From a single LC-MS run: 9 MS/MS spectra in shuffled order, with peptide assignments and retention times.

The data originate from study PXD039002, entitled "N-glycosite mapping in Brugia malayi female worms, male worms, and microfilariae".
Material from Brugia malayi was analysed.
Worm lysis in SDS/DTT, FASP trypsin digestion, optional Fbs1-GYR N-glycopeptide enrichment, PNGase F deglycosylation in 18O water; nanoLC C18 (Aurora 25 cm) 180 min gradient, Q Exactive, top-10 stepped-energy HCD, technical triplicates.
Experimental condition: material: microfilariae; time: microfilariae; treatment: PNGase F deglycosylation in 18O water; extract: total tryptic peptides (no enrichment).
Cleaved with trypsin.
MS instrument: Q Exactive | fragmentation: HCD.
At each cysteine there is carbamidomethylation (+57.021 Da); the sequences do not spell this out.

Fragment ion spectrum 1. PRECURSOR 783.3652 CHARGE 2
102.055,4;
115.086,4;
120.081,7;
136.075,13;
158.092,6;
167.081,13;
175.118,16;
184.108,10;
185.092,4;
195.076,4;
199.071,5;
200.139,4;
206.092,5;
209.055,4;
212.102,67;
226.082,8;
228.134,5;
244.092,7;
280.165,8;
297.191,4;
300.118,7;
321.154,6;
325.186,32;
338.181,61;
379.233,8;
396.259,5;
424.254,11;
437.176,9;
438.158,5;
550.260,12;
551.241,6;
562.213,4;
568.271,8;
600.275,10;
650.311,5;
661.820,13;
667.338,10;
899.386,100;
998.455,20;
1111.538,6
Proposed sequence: ENPNLVPSDFDYR - 0.99
Interpreted peaks: a1+ at 102.055, F immonium at 120.081, Y immonium at 136.075, y1-NH3+ at 158.092, internal PS-H2O at 167.081, y1+ at 175.118, internal NP-CO at 184.108, internal PS at 185.092, internal NL-CO at 200.139, internal NP at 212.102, b2-H2O+ at 226.082, internal NL at 228.134, b2+ at 244.092, internal PSD at 300.118, y2-NH3+ at 321.154, internal PNL at 325.186, y2+ at 338.181, internal PNLV at 424.254, b4-H2O+ at 437.176, b4-NH3+ at 438.158, b5-H2O+ at 550.260, b5-NH3+ at 551.241, internal PSDFD at 562.213, b5+ at 568.271, y4+ at 600.275, b6-NH3+ at 650.311, y11++ at 661.820, b6+ at 667.338, y7+ at 899.386, y8+ at 998.455, y9+ at 1111.538
Recorded at 72.7 min

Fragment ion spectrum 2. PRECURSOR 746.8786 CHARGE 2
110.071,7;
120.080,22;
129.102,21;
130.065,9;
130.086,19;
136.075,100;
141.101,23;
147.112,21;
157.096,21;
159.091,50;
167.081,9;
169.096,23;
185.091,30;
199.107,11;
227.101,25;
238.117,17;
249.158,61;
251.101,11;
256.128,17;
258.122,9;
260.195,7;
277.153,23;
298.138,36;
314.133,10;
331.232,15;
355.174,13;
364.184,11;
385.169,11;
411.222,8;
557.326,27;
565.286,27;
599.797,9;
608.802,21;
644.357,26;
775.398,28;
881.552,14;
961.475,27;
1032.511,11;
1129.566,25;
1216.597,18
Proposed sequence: LYSPAWMSPEALK - 0.99
Interpreted peaks: y1-H2O+ at 129.102, y1-NH3+ at 130.086, Y immonium at 136.075, internal PA-CO at 141.101, y1+ at 147.112, internal SP-CO at 157.096, W immonium at 159.091, internal SP-H2O at 167.081, internal PA at 169.096, internal SP at 185.091, internal PE-CO at 199.107, internal PE at 227.101, internal SPA-H2O at 238.117, a2+ at 249.158, internal YS at 251.101, internal SPA at 256.128, internal AW at 258.122, y2+ at 260.195, b2+ at 277.153, internal PEA at 298.138, internal SPE at 314.133, y3+ at 331.232, internal PAW at 355.174, b3+ at 364.184, internal SPEA at 385.169, internal PEAL at 411.222, y5+ at 557.326, y10++ at 565.286, y11-H2O++ at 599.797, y11++ at 608.802, y6+ at 644.357, y7+ at 775.398, y8+ at 961.475, y9+ at 1032.511, y10+ at 1129.566, y11+ at 1216.597
Recorded at 86.7 min

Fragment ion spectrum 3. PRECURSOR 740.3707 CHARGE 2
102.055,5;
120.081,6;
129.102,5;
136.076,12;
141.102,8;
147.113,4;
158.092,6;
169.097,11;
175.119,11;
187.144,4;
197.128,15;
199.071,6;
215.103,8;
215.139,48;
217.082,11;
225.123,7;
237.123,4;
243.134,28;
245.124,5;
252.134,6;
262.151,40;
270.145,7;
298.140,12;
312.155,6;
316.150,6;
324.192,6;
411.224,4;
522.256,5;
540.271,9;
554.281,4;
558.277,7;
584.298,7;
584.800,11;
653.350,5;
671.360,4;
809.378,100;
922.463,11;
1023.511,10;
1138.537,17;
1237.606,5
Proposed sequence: ELVDTLPATYDSR - 0.99
Interpreted peaks: a1+ at 102.055, Y immonium at 136.076, internal PA-CO at 141.102, y1-NH3+ at 158.092, internal PA at 169.097, y1+ at 175.119, internal DT-H2O at 199.071, internal VD at 215.103, a2+ at 215.139, internal DT at 217.082, b2-H2O+ at 225.123, b2+ at 243.134, y2-NH3+ at 245.124, internal PAT-H2O at 252.134, y2+ at 262.151, internal PAT at 270.145, internal VDT-H2O at 298.140, internal VDT at 316.150, b3-H2O+ at 324.192, b5-H2O+ at 540.271, b5+ at 558.277, b6-H2O+ at 653.350, b6+ at 671.360, y7+ at 809.378, y8+ at 922.463, y9+ at 1023.511, y10+ at 1138.537, y11+ at 1237.606
Recorded at 65.5 min

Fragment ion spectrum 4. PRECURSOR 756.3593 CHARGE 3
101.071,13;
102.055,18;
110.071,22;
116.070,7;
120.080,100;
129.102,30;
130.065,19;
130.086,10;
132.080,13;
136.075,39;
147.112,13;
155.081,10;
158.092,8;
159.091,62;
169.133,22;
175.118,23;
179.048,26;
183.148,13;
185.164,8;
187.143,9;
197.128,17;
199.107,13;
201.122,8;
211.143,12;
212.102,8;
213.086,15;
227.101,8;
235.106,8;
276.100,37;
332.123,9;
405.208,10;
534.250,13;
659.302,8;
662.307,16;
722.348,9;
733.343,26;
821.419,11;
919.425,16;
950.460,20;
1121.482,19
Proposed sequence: KLDFSMVEPVSDWAQETER - 0.99
Interpreted peaks: Q immonium at 101.071, E immonium at 102.055, F immonium at 120.080, y1-NH3+ at 158.092, W immonium at 159.091, internal PV-CO at 169.133, y1+ at 175.118, internal PV at 197.128, internal EP-CO at 199.107, internal EP at 227.101, internal FS at 235.106, y3+ at 405.208, y4+ at 534.250, y11++ at 659.302, y5+ at 662.307, b6+ at 722.348, y6+ at 733.343, b7+ at 821.419, y7+ at 919.425, b8+ at 950.460, y9+ at 1121.482
Recorded at 128.0 min

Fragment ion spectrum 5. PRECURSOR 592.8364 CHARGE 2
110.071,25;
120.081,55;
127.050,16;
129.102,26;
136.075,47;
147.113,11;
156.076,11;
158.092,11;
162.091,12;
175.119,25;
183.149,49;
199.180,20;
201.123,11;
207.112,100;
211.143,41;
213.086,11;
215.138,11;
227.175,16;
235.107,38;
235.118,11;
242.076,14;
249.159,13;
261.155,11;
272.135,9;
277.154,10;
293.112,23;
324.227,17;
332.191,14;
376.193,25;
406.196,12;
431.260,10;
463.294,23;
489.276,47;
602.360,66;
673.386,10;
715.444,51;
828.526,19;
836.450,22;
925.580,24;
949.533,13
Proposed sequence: GSDPLLLLSNR - 0.99
Interpreted peaks: b2-H2O+ at 127.050, y1-NH3+ at 158.092, y1+ at 175.119, b3-H2O+ at 242.076, y2-NH3+ at 272.135, internal PLL at 324.227, y3+ at 376.193, y8++ at 463.294, y4+ at 489.276, y5+ at 602.360, y6+ at 715.444, y7+ at 828.526, y8+ at 925.580
Recorded at 79.5 min

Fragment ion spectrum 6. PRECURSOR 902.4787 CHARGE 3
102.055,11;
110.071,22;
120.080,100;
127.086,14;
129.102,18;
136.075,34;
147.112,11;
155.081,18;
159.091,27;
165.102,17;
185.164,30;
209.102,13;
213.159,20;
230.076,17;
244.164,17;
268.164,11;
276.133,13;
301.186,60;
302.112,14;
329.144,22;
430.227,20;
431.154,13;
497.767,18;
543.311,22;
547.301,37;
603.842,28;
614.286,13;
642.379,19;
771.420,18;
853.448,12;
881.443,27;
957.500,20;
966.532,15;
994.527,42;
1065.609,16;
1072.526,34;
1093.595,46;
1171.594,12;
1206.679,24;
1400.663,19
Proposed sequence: DGEGVRPGILVLVNDVDWEVLEGPK - 0.99
Interpreted peaks: E immonium at 102.055, internal PG-CO at 127.086, y1-H2O+ at 129.102, y1+ at 147.112, internal PG at 155.081, W immonium at 159.091, internal LV-CO at 185.164, internal LV at 213.159, internal ND at 230.076, y2+ at 244.164, internal PGI at 268.164, y3+ at 301.186, internal DW at 302.112, internal VND at 329.144, y4+ at 430.227, internal DWE at 431.154, b10++ at 497.767, y5+ at 543.311, b11++ at 547.301, b12++ at 603.842, b6+ at 614.286, y6+ at 642.379, y7+ at 771.420, a9+ at 853.448, b9+ at 881.443, y8+ at 957.500, a10+ at 966.532, b10+ at 994.527, y9+ at 1072.526, b11+ at 1093.595, y10+ at 1171.594, b12+ at 1206.679, y12+ at 1400.663
Recorded at 160.7 min

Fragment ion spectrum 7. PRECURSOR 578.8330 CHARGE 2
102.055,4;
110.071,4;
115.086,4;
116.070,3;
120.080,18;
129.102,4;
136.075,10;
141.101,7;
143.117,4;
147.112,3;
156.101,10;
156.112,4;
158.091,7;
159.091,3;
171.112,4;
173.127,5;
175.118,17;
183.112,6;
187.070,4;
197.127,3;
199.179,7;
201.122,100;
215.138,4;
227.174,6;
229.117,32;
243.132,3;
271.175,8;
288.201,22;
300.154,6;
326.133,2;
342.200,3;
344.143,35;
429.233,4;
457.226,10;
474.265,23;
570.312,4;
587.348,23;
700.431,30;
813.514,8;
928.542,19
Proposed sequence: DIDIILGELR - 0.99
Interpreted peaks: E immonium at 102.055, internal LG-CO at 143.117, y1-NH3+ at 158.091, internal LG at 171.112, y1+ at 175.118, internal GE at 187.070, internal II-CO at 199.179, a2+ at 201.122, internal EL-CO at 215.138, internal II at 227.174, b2+ at 229.117, internal EL at 243.132, y2-NH3+ at 271.175, y2+ at 288.201, internal LGE at 300.154, b3-H2O+ at 326.133, internal IDI at 342.200, b3+ at 344.143, a4+ at 429.233, b4+ at 457.226, y4+ at 474.265, b5+ at 570.312, y5+ at 587.348, y6+ at 700.431, y7+ at 813.514, y8+ at 928.542
Recorded at 104.2 min

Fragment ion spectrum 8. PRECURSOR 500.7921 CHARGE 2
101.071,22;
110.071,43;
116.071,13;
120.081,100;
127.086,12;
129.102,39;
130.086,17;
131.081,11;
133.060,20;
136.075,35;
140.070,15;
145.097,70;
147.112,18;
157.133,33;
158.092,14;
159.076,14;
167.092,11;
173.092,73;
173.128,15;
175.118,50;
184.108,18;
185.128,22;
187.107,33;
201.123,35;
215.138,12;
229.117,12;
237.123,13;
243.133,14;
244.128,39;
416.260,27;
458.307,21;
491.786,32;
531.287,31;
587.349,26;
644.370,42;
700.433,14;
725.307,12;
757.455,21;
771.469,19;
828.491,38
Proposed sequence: TAALIDIQR - 0.99
Interpreted peaks: Q immonium at 101.071, a2+ at 145.097, y1-NH3+ at 158.092, b2+ at 173.092, y1+ at 175.118, b3+ at 244.128, y3+ at 416.260, precursor-H2O++ at 491.786, y4+ at 531.287, y5+ at 644.370, y6+ at 757.455, y7+ at 828.491
Recorded at 50.8 min

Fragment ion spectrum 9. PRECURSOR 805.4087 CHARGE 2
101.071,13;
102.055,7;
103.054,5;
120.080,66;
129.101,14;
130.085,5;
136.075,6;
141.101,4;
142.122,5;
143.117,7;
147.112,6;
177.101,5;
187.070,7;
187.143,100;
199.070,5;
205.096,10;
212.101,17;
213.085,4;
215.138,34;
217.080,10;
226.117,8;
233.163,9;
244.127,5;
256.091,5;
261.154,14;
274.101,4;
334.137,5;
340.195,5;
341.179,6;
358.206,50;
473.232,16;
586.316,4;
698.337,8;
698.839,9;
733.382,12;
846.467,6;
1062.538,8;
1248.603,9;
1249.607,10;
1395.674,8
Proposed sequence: TLFGESEIFLDPNK - 0.99
Interpreted peaks: E immonium at 102.055, F immonium at 120.080, y1-H2O+ at 129.101, y1-NH3+ at 130.085, y1+ at 147.112, internal FG-CO at 177.101, internal GE at 187.070, a2+ at 187.143, internal ES-H2O at 199.070, internal FG at 205.096, internal PN at 212.101, internal DP at 213.085, b2+ at 215.138, internal ES at 217.080, y2-NH3+ at 244.127, internal GES-H2O at 256.091, y2+ at 261.154, internal GES at 274.101, internal FGE at 334.137, y3-H2O+ at 340.195, y3-NH3+ at 341.179, y3+ at 358.206, y4+ at 473.232, y5+ at 586.316, y12++ at 698.337, y12++ iso1 at 698.839, y6+ at 733.382, y7+ at 846.467, y9+ at 1062.538, y11+ at 1248.603, y11+ iso1 at 1249.607, y12+ at 1395.674
Recorded at 99.2 min